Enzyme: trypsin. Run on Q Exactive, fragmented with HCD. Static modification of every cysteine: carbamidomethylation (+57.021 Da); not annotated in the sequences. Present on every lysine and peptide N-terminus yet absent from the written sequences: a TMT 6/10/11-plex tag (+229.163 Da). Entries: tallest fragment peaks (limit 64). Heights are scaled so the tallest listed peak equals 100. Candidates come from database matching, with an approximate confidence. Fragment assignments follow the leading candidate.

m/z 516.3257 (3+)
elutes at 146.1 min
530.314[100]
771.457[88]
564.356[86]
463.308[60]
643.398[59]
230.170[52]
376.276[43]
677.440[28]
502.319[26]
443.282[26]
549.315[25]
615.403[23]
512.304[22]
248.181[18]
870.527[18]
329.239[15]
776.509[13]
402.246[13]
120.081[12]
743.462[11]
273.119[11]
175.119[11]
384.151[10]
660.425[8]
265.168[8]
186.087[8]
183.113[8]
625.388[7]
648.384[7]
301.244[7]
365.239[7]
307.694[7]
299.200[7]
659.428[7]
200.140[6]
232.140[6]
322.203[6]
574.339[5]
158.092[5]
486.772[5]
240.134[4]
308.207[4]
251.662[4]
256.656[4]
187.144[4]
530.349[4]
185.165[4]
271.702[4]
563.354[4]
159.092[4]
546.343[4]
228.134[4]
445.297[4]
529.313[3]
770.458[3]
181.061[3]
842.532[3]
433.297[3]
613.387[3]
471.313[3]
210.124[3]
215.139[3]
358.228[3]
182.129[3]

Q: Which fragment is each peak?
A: {"187.144": "int. LT-CO", "200.140": "int. QV-CO", "215.139": "int. LT", "228.134": "int. QV", "230.170": "tag ion", "301.244": "a1", "329.239": "b1", "376.276": "y1", "443.282": "b2", "445.297": "y2-H2O", "463.308": "y2", "502.319": "a3", "512.304": "b3-H2O", "530.314": "b3", "546.343": "y3-H2O", "564.356": "y3", "615.403": "a4", "625.388": "b4-H2O", "643.398": "b4", "659.428": "y4-H2O", "677.440": "y4", "743.462": "a5", "771.457": "b5", "776.509": "y5", "842.532": "a6", "870.527": "b6"}

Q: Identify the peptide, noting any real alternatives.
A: VNSIQVLTSK
Match probability: 99%

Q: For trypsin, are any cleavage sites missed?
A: None present.

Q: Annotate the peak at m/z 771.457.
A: The signal at m/z 771.457 corresponds to b5, namely the first 5 residues (VNSIQ), charge 1+.